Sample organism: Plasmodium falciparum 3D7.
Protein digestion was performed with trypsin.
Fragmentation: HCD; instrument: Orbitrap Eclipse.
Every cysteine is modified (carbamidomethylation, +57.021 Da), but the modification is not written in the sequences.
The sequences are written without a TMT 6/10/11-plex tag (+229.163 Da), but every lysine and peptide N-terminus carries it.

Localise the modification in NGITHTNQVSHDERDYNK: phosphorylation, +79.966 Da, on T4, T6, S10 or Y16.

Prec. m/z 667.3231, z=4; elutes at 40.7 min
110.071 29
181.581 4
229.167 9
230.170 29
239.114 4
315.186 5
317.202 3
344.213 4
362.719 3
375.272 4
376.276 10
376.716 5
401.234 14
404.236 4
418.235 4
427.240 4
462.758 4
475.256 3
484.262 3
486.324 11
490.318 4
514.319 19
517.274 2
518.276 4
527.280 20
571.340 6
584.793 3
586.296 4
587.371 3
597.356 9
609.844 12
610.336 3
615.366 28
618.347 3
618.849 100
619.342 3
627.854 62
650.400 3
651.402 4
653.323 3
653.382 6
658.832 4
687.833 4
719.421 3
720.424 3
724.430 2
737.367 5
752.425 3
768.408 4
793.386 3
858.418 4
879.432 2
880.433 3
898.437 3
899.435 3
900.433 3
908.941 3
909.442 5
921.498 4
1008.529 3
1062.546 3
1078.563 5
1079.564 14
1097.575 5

The modified residue is S10: NGITHTNQVS(ph)HDERDYNK. Ion evidence (b6²⁺ at 427.240 and b7²⁺ at 484.262) fits S10, not T6. The assignment to S10 agrees with b5²⁺ at 376.716, b6²⁺ at 427.240 and b4 at 615.366, while the assignment to T4 does not. What is seen for y6²⁺ at 527.280, y3 at 653.382 and y4 at 768.408 fits S10 and does not fit Y16.

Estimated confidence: firm
Peaks accounted for: 376.28 = y1, 490.32 = y2, 653.38 = y3, 768.41 = y4, 462.76 = y5²⁺, 527.28 = y6²⁺, 584.79 = y7²⁺, 653.32 = y8²⁺, 344.21 = b1, 401.23 = b2, 514.32 = b3, 615.37 = b4, 752.43 = b5, 376.72 = b5²⁺, 427.24 = b6²⁺, 484.26 = b7²⁺, 518.28 = y6-H2O²⁺, 687.83 = y9-H3PO4²⁺, 737.37 = y10-H3PO4²⁺, 858.42 = y12-H3PO4²⁺, 908.94 = y13-H3PO4²⁺, 597.36 = b4-H2O, 418.24 = b6-H2O²⁺, 475.26 = b7-H2O²⁺, 486.32 = a3, 587.37 = a4, 724.43 = a5, 110.07 = imm. H, 230.17 = intact tag, 909.44 = y13-H3PO4²⁺ M+1